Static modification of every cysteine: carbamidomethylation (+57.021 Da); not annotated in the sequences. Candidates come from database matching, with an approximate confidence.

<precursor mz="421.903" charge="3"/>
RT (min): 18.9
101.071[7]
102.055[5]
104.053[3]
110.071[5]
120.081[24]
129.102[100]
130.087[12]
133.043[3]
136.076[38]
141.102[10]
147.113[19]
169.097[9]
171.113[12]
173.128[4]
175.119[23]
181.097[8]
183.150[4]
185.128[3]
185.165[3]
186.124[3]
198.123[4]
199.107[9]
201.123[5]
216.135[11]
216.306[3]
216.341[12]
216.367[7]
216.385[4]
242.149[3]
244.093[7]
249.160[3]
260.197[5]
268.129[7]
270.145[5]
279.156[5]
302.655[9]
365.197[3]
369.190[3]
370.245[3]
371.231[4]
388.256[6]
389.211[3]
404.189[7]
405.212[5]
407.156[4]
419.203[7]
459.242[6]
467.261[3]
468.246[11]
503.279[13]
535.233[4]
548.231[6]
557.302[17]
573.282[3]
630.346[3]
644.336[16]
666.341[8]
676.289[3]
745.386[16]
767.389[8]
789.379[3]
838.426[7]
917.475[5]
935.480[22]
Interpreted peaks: y1 +K at 147.113, y2 +I at 260.197, y3 +Q at 388.256, y4 +D at 503.279, y5 +Y at 666.341, y6 +T at 767.389, y7 +A at 838.426, y8 +P at 935.480, y8++ at 468.246, b2 +LS at 201.123, b5++ +KPA at 249.160, y1-H2O at 129.102, y1-NH3 at 130.087, y3-H2O at 370.245, y3-NH3 at 371.231, y8-H2O at 917.475, y8-H2O++ at 459.242, a2 at 173.128, internal PAT at 270.145, internal YDQ at 407.156, internal PATYD at 548.231, internal PATYDQ at 676.289, imm(Q) at 101.071, imm(Y) at 136.076
Likeliest peptide: LSKPATYDQIK, 0.99
Modified residues: none | Formula: C57H94N14O18 | Matched intensity: 51% | Cleavages seen: 9 of 10 | Measured neutral mass: 1262.687 Da

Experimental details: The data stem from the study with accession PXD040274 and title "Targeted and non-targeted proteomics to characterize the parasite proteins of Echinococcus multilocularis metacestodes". The sample under study is from Echinococcus multilocularis. Recorded for this sample: material: metacestode vesicle tissue; method: nanoLC C18, Q Exactive, data-dependent label-free. Digestion protease: trypsin. Note that fragmentation was by HCD.